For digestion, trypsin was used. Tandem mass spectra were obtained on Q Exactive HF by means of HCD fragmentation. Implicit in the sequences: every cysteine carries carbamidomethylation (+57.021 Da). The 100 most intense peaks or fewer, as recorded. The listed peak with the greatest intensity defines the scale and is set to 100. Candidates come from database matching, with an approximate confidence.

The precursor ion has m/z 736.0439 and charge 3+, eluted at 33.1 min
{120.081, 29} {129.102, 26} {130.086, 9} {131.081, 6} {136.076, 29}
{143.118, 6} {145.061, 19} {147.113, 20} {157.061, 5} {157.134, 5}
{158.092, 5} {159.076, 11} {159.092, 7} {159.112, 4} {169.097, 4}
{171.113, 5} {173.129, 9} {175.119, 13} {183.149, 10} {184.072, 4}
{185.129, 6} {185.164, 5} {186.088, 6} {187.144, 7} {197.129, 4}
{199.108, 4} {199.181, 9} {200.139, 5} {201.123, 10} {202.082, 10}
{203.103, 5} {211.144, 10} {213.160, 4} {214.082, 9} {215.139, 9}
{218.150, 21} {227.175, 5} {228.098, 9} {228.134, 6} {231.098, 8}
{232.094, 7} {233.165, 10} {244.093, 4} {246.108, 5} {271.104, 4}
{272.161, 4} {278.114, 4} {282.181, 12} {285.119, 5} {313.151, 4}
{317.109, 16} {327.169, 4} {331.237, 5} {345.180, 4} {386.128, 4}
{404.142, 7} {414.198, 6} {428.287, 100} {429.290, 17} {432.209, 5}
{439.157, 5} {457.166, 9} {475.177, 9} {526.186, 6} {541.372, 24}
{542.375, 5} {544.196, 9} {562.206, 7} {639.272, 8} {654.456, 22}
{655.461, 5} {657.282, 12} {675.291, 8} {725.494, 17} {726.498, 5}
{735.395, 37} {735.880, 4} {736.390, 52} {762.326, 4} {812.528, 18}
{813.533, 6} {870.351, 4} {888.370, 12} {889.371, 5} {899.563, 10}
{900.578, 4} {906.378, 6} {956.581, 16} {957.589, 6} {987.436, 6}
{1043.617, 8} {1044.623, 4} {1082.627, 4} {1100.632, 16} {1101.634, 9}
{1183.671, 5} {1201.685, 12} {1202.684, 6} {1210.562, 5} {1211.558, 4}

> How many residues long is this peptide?
Residues: 25.

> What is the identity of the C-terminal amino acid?
K, lysine.

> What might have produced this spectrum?
1) SGGDSASISGSVTGSGSSALLPLAK (confidence 99%)

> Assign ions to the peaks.
y(1)-H2O at 129.10 | y(1)-NH3 at 130.09 | internal-SA-CO at 131.08 | b(2) at 145.06 | y(1) at 147.11 | internal-AL-CO at 157.13 | internal-SA at 159.08 | internal-LP-CO at 183.15 | b(3)-H2O at 184.07 | internal-AL at 185.13 | internal-LL-CO at 199.18 | y(2)-H2O at 200.14 | y(2)-NH3 at 201.12 | b(3) at 202.08 | internal-LP at 211.14 | internal-SGS-H2O at 214.08 | y(2) at 218.15 | internal-LL at 227.18 | internal-SAS-H2O at 228.10 | internal-SGS at 232.09 | internal-SAS at 246.11 | internal-ASI at 272.16 | internal-PLA at 282.18 | b(4) at 317.11 | y(3) at 331.24 | internal-SISG at 345.18 | b(5)-H2O at 386.13 | b(5) at 404.14 | y(4) at 428.29 | y(4) M+1 at 429.29 | b(6)-H2O at 457.17 | b(6) at 475.18 | y(5) at 541.37 | y(5) M+1 at 542.38 | b(7)-H2O at 544.20 | b(7) at 562.21 | y(6) at 654.46 | y(6) M+1 at 655.46 | b(8)-H2O at 657.28 | b(8) at 675.29 | y(7) at 725.49 | y(7) M+1 at 726.50 | b(9) at 762.33 | y(8) at 812.53 | y(8) M+1 at 813.53 | b(11)-H2O at 888.37 | b(11)-H2O M+1 at 889.37 | y(9) at 899.56 | b(11) at 906.38 | y(10) at 956.58 | y(10) M+1 at 957.59 | b(12)-H2O at 987.44 | y(11) at 1043.62 | y(11) M+1 at 1044.62 | y(12)-H2O at 1082.63 | y(12) at 1100.63 | y(12) M+1 at 1101.63 | y(13)-H2O at 1183.67 | y(13) at 1201.69 | y(13) M+1 at 1202.68